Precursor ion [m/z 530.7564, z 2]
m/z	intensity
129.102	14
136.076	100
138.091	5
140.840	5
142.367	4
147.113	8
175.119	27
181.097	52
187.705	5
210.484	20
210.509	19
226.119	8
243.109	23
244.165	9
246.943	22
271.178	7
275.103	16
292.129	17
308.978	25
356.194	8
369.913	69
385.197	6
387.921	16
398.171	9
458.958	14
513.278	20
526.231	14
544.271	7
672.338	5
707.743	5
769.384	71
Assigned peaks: [(147.113, "y1 +K"), (244.165, "y2 +P"), (544.271, "y5 +GDQ"), (769.384, "y7 +PQ"), (385.197, "y7 2+"), (292.129, "b2 +YQ"), (129.102, "y1-H2O"), (275.103, "b2-NH3"), (136.076, "imm Y")]
Rank 1: YQPQGDQPK (99%)
Modifications: none | Calculated monoisotopic mass: 1059.4985 Da | Intensity explained: 39% | Cleavages seen: 4 of 8 | Protein: UvrABC system protein B (uvrB, P37954) | Residues: 11-19 | Precursor neutral mass: 1059.498 Da

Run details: Organism of origin: Bacillus subtilis subsp. subtilis str. 168. Experimental condition: strain: 168. The peptides come from proteins digested with trypsin. Acquired on Q Exactive.